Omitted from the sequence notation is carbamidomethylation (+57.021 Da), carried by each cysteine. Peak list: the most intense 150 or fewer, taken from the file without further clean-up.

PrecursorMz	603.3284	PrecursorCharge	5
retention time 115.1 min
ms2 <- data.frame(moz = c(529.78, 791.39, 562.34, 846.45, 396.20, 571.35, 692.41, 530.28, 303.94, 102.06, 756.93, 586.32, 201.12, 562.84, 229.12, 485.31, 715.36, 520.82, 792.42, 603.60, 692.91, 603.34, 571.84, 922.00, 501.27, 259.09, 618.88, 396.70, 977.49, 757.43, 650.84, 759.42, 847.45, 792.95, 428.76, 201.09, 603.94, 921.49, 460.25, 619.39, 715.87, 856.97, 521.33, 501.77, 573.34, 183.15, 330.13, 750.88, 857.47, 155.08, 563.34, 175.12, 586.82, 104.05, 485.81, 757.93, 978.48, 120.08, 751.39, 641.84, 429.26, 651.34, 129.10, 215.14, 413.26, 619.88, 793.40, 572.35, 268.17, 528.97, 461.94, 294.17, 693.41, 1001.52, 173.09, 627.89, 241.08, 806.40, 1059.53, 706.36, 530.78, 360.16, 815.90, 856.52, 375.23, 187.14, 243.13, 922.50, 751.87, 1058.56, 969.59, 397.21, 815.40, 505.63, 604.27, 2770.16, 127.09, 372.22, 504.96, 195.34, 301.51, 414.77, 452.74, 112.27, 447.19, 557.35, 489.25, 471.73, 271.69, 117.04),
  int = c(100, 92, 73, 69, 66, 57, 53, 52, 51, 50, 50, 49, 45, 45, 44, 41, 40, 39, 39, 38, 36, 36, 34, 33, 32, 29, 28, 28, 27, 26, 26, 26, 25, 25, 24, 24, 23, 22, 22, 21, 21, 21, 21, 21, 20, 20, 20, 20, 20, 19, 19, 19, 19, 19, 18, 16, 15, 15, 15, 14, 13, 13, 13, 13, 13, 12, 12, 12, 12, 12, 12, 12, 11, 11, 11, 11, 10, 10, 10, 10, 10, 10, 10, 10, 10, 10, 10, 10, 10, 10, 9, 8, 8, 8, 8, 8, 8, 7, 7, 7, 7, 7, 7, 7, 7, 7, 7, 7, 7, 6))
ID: HRPPLAALLATLEEAEELGPLPASHSHR [secure, 99%]
Theoretical neutral mass: 3011.5941 Da
Error: +3.8 ppm
Cleavages seen: 18 of 27
Source protein: Vimentin-type intermediate filament-associated coiled-coil protein (Vmac, Q8BP01)
Stretches of unproven order: H1-R2, P3-L5, P22-H27
Annotated peaks:
102.06	immonium E
127.09	internal GP-CO
155.08	internal GP
173.09	internal AT
175.12	y1
187.14	internal TL-CO
201.09	internal EA
201.12	b5^3+
215.14	internal TL
241.08	internal EE-H2O
243.13	internal LE
259.09	internal EE
268.17	internal LGP
294.17	b2
330.13	internal EEA
372.22	b7^2+
396.20	y7^2+
396.70	y7^2+ M+1
397.21	internal ELGP
428.76	b8^2+
429.26	b8^2+ M+1
452.74	y8^2+
461.94	b13^3+
485.31	b9^2+
485.81	b9^2+ M+1
501.27	y9^2+
501.77	y9^2+ M+1
504.96	b14^3+
520.82	b10^2+
521.33	b10^2+ M+1
529.78	y10^2+
530.28	y10^2+ M+1
530.78	y10^2+ M+2
562.34	b11-H2O^2+
562.84	b11-H2O^2+ M+1
563.34	b11-H2O^2+ M+2
571.35	b11^2+
571.84	b11^2+ M+1
572.35	b11^2+ M+2
586.32	y11^2+
586.82	y11^2+ M+1
618.88	b12-H2O^2+
619.39	b12-H2O^2+ M+1
627.89	b12^2+
641.84	y12-H2O^2+
650.84	y12^2+
651.34	y12^2+ M+1
692.41	b13^2+
692.91	b13^2+ M+1
693.41	b13^2+ M+2
706.36	y13-H2O^2+
715.36	y13^2+
715.87	y13^2+ M+1
750.88	y14^2+
756.93	b14^2+
757.43	b14^2+ M+1
757.93	b14^2+ M+2
791.39	y7
806.40	y15-H2O^2+
815.40	y15^2+
815.90	y15^2+ M+1
856.52	b8
856.97	b16^2+
857.47	b16^2+ M+1
921.49	b17^2+
969.59	b9
1001.52	y9
1058.56	y10

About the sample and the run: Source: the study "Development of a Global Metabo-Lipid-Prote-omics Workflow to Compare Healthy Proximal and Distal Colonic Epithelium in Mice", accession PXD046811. Species: Mus musculus. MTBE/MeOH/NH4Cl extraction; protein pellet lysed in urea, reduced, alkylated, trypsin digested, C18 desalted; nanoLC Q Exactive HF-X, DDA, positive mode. Sample details: genotype: wild type; health: healthy. Proteolytic enzyme: trypsin. Acquisition: HCD on Q Exactive HF-X.